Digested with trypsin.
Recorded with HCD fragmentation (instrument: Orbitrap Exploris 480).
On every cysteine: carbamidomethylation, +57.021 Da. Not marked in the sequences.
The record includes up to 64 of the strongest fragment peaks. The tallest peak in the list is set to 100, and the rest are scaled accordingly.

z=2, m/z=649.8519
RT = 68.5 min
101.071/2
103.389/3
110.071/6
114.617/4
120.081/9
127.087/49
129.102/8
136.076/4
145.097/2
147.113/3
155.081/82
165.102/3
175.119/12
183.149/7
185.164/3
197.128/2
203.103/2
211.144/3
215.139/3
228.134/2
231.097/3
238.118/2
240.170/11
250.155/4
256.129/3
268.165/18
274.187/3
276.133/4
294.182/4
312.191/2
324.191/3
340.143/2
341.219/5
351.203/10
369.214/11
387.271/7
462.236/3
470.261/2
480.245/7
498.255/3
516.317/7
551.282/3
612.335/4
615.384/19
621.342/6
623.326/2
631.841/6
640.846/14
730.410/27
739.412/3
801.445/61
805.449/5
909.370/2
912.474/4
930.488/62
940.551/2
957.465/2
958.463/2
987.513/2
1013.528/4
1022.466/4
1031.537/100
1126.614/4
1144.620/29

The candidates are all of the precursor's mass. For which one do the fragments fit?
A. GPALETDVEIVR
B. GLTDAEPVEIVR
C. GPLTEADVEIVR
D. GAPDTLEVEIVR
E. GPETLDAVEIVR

Final answer: C, GPLTEADVEIVR. Matches among the b and y ions: 9 for A, 6 for B, 15 for C, 6 for D and 10 for E.

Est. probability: 0.99
Fragment ions: y9 1031.537; b2 155.081; y8 930.488; y7 801.445; a2 127.087; y10 1144.620; y6 730.410; y5 615.384; b3 268.165; precursor-H2O++ 640.846; y1 175.119; b4 369.214; a3 240.170; b4-H2O 351.203; y4 516.317; int PL-CO 183.149; b5-H2O 480.245; y3 387.271; y11++ 621.342; a4 341.219; y8-H2O 912.474; b3-H2O 250.155; y10-H2O 1126.614; y9-H2O 1013.528; int PLT-H2O 294.182; y11-H2O++ 612.335; y2 274.187; int PL 211.144; b5 498.255; int LT 215.139; b6-H2O 551.282; int TE 231.097; int PLT 312.191; a5 470.261; int LT-H2O 197.128; int TE-CO 203.103